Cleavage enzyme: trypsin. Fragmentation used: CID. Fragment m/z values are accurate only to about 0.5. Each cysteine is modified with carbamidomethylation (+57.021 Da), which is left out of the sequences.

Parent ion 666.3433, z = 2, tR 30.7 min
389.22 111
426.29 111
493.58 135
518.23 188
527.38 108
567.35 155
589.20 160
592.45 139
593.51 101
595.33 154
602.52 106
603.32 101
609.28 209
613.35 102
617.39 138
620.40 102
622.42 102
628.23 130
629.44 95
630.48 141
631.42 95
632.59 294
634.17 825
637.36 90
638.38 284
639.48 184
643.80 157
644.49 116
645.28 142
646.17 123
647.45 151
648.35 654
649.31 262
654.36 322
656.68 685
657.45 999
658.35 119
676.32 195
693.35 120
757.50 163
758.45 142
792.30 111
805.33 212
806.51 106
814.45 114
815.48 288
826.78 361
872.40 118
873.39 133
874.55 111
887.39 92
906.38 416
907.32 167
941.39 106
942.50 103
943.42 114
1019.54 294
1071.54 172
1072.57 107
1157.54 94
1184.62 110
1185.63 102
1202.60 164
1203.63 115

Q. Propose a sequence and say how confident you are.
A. AAAVLTESAEDVR, firm

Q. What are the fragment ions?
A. y3 at 389.22; b5 at 426.29; y4 at 518.23; b6 at 527.38; y5 at 589.20; y11²⁺ at 595.33; b7-H2O at 638.38; parent-H2O²⁺ at 657.45; y6 at 676.32; y7 at 805.33; y7 13C at 806.51; b9 at 814.45; y8 at 906.38; y8 13C at 907.32; b10 at 943.42; y9 at 1019.54; b12 at 1157.54

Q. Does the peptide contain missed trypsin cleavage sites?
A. There are none.

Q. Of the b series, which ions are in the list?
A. b5, b6, b9, b10 and b12.